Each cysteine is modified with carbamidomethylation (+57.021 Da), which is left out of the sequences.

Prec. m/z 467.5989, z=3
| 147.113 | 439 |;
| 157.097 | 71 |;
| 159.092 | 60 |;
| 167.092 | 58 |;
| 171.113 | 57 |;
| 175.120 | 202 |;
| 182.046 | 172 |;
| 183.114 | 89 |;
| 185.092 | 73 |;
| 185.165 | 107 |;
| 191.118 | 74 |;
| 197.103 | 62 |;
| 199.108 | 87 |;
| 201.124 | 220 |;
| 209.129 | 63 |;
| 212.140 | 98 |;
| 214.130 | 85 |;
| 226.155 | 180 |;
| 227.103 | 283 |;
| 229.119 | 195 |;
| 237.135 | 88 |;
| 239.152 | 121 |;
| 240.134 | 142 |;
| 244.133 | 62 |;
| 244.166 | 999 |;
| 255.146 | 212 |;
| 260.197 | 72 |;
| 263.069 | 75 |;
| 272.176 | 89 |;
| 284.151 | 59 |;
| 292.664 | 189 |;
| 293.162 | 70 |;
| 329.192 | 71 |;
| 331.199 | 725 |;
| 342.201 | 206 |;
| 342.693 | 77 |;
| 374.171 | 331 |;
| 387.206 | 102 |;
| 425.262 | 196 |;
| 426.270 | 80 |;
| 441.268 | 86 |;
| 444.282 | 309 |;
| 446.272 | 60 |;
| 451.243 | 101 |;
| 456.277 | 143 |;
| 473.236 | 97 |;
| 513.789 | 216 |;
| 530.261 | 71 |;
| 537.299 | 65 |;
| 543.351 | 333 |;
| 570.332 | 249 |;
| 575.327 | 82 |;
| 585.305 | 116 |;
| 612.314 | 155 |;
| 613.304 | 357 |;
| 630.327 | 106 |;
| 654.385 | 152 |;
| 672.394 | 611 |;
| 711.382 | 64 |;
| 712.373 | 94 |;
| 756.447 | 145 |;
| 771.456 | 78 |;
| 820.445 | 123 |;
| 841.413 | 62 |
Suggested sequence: QKPEFVEVISPK
Reliability: very high
Formula: C65H105N15O19; Calculated mass: 1399.7711 Da; Error: +2.7 ppm; Cleavages seen: 7 of 11
Marked peaks: [(147.113, "y_1"), (157.097, "y_3-18^2"), (183.114, "IS-18 internal"), (185.092, "SP internal"), (199.108, "PE-28 internal"), (201.124, "IS internal"), (214.130, "y_4-17^2"), (226.155, "y_2-18"), (227.103, "PE internal"), (229.119, "VE internal"), (239.152, "b_2-18"), (240.134, "b_2-17"), (244.166, "y_2"), (272.176, "y_5^2"), (331.199, "y_3"), (342.201, "EVI internal"), (374.171, "PEF internal"), (426.270, "y_4-18"), (441.268, "VEVI internal"), (444.282, "y_4"), (543.351, "y_5"), (612.314, "b_5-18"), (613.304, "b_5-17"), (630.327, "b_5"), (654.385, "y_6-18"), (672.394, "y_6"), (711.382, "b_6-18"), (712.373, "b_6-17"), (771.456, "y_7"), (841.413, "b_7-17")]

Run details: The biological source of the sample is Bombyx mori. The sample: material: whole animal; time: pupa, day 3 post-pupation; stage: pupa. Digestion: trypsin. Fragment spectra were generated by HCD and measured on Orbitrap Exploris 480.